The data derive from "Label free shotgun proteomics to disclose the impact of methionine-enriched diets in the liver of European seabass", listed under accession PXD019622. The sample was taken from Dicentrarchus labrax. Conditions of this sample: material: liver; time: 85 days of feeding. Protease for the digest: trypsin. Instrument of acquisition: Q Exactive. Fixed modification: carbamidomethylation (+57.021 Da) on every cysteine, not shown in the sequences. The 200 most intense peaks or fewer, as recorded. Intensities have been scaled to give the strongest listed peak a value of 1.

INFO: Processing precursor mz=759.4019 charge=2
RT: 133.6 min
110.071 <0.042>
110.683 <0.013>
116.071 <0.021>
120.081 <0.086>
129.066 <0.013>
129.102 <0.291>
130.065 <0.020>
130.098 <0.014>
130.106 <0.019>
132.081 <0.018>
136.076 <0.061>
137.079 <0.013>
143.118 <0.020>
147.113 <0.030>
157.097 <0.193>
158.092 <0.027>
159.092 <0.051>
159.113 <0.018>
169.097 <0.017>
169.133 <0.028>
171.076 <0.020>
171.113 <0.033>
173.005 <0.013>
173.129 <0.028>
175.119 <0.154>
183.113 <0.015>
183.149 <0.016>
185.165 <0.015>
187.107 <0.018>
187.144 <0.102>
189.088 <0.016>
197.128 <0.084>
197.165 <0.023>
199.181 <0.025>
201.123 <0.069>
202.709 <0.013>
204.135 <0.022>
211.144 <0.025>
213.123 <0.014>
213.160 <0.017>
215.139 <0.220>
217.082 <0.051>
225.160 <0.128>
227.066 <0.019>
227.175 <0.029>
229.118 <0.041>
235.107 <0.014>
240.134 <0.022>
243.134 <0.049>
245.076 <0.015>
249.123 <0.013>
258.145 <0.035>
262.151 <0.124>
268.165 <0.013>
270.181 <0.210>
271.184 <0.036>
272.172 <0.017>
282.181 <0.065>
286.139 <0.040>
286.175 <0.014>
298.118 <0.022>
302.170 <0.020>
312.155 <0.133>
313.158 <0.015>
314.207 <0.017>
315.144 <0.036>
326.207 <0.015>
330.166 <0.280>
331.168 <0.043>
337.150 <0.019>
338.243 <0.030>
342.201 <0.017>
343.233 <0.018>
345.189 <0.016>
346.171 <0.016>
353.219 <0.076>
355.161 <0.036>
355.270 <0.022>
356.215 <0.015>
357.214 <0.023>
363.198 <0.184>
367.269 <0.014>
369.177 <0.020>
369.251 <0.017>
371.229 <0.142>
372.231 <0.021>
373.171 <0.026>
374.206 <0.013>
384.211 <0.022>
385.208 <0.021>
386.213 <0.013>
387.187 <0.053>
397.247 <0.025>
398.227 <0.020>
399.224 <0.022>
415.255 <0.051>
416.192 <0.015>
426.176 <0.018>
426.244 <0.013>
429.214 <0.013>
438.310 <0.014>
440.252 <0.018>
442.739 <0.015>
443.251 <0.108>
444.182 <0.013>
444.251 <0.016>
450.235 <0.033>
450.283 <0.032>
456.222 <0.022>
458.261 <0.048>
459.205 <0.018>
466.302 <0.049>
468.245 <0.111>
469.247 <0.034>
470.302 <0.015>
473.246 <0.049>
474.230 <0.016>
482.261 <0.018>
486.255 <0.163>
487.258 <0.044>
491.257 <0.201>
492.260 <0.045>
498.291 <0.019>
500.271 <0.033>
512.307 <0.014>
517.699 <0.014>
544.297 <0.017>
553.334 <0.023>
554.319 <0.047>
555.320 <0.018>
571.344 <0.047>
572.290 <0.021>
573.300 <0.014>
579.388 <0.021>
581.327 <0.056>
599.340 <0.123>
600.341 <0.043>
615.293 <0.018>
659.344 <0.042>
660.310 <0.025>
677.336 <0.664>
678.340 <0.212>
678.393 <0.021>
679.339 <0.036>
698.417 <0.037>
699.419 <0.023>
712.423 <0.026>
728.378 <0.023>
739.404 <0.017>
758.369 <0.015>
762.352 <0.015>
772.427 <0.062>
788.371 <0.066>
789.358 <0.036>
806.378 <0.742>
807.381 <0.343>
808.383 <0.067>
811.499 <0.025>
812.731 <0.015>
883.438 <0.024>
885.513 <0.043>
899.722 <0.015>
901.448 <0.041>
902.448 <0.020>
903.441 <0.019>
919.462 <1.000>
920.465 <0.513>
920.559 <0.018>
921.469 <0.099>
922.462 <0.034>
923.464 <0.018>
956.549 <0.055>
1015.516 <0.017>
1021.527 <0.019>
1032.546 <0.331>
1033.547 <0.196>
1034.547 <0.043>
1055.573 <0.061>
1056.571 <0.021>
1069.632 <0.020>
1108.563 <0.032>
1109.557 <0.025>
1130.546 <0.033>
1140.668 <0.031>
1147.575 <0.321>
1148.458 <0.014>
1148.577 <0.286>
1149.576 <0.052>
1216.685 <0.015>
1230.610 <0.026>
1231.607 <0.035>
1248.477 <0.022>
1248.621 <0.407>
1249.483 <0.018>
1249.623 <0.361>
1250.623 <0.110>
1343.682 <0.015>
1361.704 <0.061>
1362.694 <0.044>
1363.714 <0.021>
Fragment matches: y1 +R (175.119); y2 +S (262.151); y3 +T (363.198); y4 +Q (491.257); y5 +W (677.336); y6 +E (806.378); y7 +L (919.462); y8 +I (1032.546); y9 +D (1147.575); y10 +T (1248.621); y11 +I (1361.704); b2 +GV (157.097); b3 +I (270.181); b4 +T (371.229); b5 +D (486.255); b6 +I (599.340); b7 +L (712.423); b12 (1343.682); y1-NH3 (158.092); y3-H2O (345.189); y3-NH3 (346.171); y4-H2O (473.246); y4-NH3 (474.230); y5-NH3 (660.310); y6-H2O (788.371); y6-NH3 (789.358); y7-H2O (901.448); y8-NH3 (1015.516); y9-NH3 (1130.546); y10-H2O (1230.610); b4-H2O (353.219); b5-H2O (468.245); b6-H2O (581.327); a2 (129.102); a4 (343.233); a5 (458.261); a6 (571.344); int(TS-H2O) (171.076); int(VI-CO) (185.165); int(IT-CO) (187.144); int(TS) (189.088); int(IT-H2O) (197.128); int(IL-CO) (199.181); int(DI-CO) (201.123); int(VI) (213.160); int(IT) (215.139); int(TD) (217.082); int(IL) (227.175); int(DI) (229.118); int(LE) (243.134); int(ITD-H2O) (312.155); int(VIT) (314.207); int(WQ) (315.144); int(ITD) (330.166); int(DIL) (342.201); int(ILE) (356.215); int(WQT) (416.192); int(LEW) (429.214); int(ITDI) (443.251); W immonium (159.092); a2 isotope (130.106); b3 isotope (271.184); int(ITD-H2O) isotope (313.158); int(ITD) isotope (331.168); b4 isotope (372.231); int(ITDI) isotope (444.251); b5-H2O isotope (469.247); b5 isotope (487.258); y4 isotope (492.260); b6 isotope (600.341); y5 isotope (678.340); y5 2nd isotope (679.339); y6 isotope (807.381); y6 2nd isotope (808.383); y7-H2O isotope (902.448); y7 isotope (920.465); y7 2nd isotope (921.469); y8 isotope (1033.547); y8 2nd isotope (1034.547); y9 isotope (1148.577); y9 2nd isotope (1149.576); y10-H2O isotope (1231.607); y10 isotope (1249.623); y10 2nd isotope (1250.623)
Top candidate: GVITDILEWQTSR
Match probability: 99%
Modifications: none
Monoisotopic mass: 1516.7886 Da
Mass error: +0.5 ppm
Matched intensity: 78%
Backbone bonds with an ion: 11 of 12
From protein: acetyl-CoA carboxylase (acaca, A0A8C4HG19)
Position in protein: 2282-2294
Protein's organism: Dicentrarchus labrax
Measured neutral mass: 1516.789 Da